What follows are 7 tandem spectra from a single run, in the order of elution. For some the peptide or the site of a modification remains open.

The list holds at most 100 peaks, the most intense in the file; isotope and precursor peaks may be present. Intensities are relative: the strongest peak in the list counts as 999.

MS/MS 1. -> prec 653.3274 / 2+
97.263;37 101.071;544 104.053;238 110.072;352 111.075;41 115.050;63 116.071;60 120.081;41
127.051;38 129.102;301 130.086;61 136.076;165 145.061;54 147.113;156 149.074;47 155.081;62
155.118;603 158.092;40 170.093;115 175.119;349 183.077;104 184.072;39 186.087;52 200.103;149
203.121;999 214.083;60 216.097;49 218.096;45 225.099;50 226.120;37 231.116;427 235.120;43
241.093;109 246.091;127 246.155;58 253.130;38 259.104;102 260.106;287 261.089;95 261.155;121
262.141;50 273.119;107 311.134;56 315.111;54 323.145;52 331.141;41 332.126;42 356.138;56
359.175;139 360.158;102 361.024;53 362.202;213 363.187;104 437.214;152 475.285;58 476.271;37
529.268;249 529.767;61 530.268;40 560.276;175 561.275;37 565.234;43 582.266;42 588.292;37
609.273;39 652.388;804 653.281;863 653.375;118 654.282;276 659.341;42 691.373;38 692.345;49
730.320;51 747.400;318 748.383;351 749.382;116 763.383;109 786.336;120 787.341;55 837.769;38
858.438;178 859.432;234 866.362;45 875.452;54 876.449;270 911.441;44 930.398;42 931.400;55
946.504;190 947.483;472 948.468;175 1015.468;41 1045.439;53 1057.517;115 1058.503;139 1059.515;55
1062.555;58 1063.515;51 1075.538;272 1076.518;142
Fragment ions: y1+ at 147.113, y2+ at 261.155, y3+ at 362.202, y4+ at 475.285, y7+ at 748.383, y8+ at 876.449, y9+ at 947.483, y10+ at 1075.538, b2+ at 231.116, b3+ at 359.175, y1-H2O+ at 129.102, y1-NH3+ at 130.086, y8-H2O+ at 858.438, y10-H2O+ at 1057.517, y10-NH3+ at 1058.503, y10-H2O++ at 529.268, a2+ at 203.121, QGS internal at 273.119, MQA internal at 331.141, immonium Q at 101.071, immonium M at 104.053, y10-H2O++ 13C at 529.767, y10-H2O++ 13C2 at 530.268, y7+ 13C at 749.382, y10-NH3+ 13C at 1059.515
Candidates, best first:
1. VMQAQGSQ[+0.9840]LTNK - toss-up, 60%
2. VMQAQGSQLTN[+0.9840]K - long shot, 30%
3. VMQAQ[+0.9840]GSQLTNK - long shot, 5%
Too few site-determining ions to place the modification firmly.

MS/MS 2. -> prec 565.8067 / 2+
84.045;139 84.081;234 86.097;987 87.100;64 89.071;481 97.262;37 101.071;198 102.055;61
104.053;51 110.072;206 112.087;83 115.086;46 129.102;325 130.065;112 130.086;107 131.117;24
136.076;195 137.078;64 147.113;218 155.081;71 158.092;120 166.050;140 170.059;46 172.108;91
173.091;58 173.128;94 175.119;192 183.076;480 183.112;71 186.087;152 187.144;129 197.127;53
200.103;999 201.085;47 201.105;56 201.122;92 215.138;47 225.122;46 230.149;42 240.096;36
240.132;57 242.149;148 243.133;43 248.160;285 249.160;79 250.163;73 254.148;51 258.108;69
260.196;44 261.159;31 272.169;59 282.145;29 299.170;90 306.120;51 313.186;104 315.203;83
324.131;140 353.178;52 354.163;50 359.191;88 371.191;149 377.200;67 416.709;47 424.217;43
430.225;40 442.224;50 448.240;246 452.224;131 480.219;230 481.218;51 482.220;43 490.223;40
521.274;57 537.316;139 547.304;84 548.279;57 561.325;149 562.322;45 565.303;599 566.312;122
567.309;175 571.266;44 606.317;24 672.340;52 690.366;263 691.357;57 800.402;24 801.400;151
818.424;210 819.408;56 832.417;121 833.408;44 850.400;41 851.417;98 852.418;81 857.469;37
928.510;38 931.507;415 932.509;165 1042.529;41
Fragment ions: y1+ at 147.113, y2+ at 248.160, y3+ at 377.200, y4+ at 448.240, y5+ at 561.325, y6+ at 690.366, y7+ at 818.424, y8+ at 931.507, b2+ at 200.103, b3+ at 313.186, y1-H2O+ at 129.102, y1-NH3+ at 130.086, y2-H2O+ at 230.149, y3-H2O+ at 359.191, y4-H2O+ at 430.225, y7-NH3+ at 801.400, b2-NH3+ at 183.076, b4-NH3+ at 424.217, a2+ at 172.108, AQ[+0.9840]-CO internal at 173.091, AQ[+0.9840] internal at 201.085, EI-CO internal at 215.138, EI-H2O internal at 225.122, QE-H2O internal at 240.096, QL internal at 242.149, EI internal at 243.133, QE internal at 258.108, LQE-H2O internal at 353.178, LQE internal at 371.191, immonium E-H2O at 84.045, immonium K-NH3 at 84.081, immonium L/I at 86.097, immonium Q at 101.071, immonium E at 102.055, immonium L/I 13C at 87.100, b2+ 13C at 201.105, y8+ 13C at 932.509
Candidates, best first:
1. AQLQEIAQ[+0.9840]TK - near certain, 99%
PTMs: deamidation on Q8 | Intensity explained: 54% | Cleavages seen: 8 of 9 | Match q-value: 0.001

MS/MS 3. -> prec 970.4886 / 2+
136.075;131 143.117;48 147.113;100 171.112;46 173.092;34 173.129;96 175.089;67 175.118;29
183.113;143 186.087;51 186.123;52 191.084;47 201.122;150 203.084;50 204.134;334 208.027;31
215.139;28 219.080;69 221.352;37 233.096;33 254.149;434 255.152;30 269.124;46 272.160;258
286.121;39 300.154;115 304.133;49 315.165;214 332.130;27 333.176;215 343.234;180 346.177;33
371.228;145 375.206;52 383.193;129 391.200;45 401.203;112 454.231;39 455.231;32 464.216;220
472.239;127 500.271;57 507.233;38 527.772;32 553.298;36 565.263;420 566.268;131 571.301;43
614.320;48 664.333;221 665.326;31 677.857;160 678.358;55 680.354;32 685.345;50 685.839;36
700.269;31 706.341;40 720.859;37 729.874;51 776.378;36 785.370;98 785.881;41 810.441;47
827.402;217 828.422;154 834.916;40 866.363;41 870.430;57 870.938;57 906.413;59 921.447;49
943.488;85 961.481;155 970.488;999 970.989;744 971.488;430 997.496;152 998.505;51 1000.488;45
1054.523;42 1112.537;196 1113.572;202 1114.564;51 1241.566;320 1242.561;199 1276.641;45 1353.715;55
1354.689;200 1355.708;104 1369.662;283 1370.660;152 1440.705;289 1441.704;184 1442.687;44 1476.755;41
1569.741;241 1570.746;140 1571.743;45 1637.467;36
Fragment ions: nothing assigned
Candidates, best first: none found

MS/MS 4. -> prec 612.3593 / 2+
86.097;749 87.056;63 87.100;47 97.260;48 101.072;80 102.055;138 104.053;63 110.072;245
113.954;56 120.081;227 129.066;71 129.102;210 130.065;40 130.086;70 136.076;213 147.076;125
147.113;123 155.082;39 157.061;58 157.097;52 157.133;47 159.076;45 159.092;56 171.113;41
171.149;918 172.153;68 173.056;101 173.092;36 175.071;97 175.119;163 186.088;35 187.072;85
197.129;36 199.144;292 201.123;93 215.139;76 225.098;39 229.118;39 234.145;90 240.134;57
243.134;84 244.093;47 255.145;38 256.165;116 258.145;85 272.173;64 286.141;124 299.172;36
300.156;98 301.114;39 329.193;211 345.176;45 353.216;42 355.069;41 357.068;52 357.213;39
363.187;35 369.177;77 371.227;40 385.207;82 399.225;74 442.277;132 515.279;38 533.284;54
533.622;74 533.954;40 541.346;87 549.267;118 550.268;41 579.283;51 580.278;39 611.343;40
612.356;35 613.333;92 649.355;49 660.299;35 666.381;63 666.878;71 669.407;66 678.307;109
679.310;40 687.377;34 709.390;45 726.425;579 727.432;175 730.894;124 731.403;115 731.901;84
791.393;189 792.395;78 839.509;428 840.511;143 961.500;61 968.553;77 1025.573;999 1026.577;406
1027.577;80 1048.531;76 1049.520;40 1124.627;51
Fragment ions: y1+ at 175.119, y2+ at 272.173, y3+ at 329.193, y4+ at 442.277, y5+ at 541.346, y6+ at 669.407, y7+ at 726.425, y8+ at 839.509, y9+ at 968.553, y10+ at 1025.573, b2+ at 199.144, b3+ at 256.165, b4+ at 385.207, y2-NH3+ at 255.145, a2+ at 171.149, a4+ at 357.213, p++ at 612.356, VG-CO internal at 129.102, GP internal at 155.082, VG internal at 157.097, GQ[+0.9840]-CO internal at 159.076, LG internal at 171.113, GQ internal at 186.088, GQ[+0.9840] internal at 187.072, Q[+0.9840]L-CO internal at 215.139, Q[+0.9840]L internal at 243.134, VGQ[+0.9840] internal at 286.141, LGQ internal at 299.172, GQ[+0.9840]L internal at 300.156, VGQ[+0.9840]L internal at 399.225, immonium L/I at 86.097, immonium Q at 101.072, immonium L/I 13C at 87.100, a2+ 13C at 172.153, y7+ 13C at 727.432, y8+ 13C at 840.511, y10+ 13C at 1026.577, y10+ 13C2 at 1027.577
Candidates, best first:
1. VVGQ[+0.9840]LGQVLGPR - near certain, 99%
PTMs: deamidation on Q4 | Intensity explained: 61% | Cleavages seen: 10 of 11 | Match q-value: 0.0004

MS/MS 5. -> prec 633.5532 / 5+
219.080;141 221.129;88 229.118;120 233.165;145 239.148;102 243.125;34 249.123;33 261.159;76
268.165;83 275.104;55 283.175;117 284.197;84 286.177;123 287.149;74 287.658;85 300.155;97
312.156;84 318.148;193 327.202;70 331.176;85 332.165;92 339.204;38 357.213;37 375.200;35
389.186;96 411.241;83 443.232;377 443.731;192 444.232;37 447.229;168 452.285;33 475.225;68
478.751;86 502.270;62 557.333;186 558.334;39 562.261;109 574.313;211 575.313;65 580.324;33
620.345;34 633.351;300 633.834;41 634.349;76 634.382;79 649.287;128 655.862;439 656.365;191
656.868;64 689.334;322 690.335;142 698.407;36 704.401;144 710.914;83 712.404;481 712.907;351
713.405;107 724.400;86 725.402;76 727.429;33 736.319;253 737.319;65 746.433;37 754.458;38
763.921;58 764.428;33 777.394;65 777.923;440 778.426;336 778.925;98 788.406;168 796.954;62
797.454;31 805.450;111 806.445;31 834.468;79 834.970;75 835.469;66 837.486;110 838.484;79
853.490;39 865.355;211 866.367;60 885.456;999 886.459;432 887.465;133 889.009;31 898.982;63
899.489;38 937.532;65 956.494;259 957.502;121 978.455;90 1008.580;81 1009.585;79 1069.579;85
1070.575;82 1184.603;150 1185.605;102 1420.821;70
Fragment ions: y3+ at 411.241, y4+ at 574.313, y4++ at 287.658, y5+ at 689.334, y6+ at 788.406, y7+ at 885.456, y7++ at 443.232, y8+ at 956.494, y8++ at 478.751, y9+ at 1069.579, y10+ at 1184.603, APV internal at 268.165, LVA internal at 284.197, ALT internal at 286.177, AID internal at 300.155, PVD internal at 312.156, ALTA internal at 357.213, y7++ 13C at 443.731, y7++ 13C2 at 444.232, y4+ 13C at 575.313, y5+ 13C at 690.335, y7+ 13C at 886.459, y7+ 13C2 at 887.465, y8+ 13C at 957.502, y9+ 13C at 1070.575, y10+ 13C at 1185.605
Candidates, best first:
1. AVMALTALAPERIDQLVAIDIAPVDYHVR picked at isotope +3 - very likely, 90%
PTMs: none | Intensity explained: 37% | Cleavages seen: 8 of 28 | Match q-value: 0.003

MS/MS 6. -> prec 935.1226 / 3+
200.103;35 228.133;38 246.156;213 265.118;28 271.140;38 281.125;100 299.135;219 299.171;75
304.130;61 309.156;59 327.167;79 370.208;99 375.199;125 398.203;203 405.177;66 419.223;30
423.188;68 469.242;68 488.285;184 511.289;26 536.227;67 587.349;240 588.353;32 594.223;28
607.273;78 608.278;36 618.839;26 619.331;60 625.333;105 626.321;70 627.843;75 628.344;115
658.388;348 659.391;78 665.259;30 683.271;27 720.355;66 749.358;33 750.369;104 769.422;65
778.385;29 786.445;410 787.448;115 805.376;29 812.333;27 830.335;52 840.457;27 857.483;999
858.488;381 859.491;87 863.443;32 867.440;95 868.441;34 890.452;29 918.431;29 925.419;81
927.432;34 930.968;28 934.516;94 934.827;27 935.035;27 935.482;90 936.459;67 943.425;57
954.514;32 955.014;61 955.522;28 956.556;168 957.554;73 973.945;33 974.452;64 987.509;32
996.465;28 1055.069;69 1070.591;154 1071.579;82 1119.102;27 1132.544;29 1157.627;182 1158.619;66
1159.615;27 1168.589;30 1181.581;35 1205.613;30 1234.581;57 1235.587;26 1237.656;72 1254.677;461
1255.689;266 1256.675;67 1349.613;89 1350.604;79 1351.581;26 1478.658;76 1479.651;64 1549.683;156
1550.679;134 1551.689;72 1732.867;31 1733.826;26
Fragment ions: nothing assigned
Candidates, best first: unidentified

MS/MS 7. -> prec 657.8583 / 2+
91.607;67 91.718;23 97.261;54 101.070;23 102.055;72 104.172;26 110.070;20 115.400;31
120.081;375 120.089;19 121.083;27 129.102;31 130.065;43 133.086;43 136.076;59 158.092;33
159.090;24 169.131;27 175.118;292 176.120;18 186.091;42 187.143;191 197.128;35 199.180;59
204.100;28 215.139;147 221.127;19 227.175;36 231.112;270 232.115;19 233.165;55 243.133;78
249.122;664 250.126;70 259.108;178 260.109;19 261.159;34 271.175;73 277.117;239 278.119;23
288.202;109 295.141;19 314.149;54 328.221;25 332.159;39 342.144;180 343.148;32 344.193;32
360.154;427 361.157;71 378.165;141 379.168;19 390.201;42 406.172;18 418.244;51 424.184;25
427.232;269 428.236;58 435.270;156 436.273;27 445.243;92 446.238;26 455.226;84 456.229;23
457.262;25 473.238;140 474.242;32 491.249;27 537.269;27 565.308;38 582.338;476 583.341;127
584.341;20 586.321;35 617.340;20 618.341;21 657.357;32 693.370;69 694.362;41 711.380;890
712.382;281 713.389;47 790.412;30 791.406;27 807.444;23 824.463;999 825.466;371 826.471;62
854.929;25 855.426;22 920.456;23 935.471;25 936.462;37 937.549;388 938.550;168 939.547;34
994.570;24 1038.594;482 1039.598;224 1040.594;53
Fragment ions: nothing assigned
Candidates, best first: none found

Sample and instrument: Proteolytic enzyme: trypsin. Spectra were acquired by HCD fragmentation.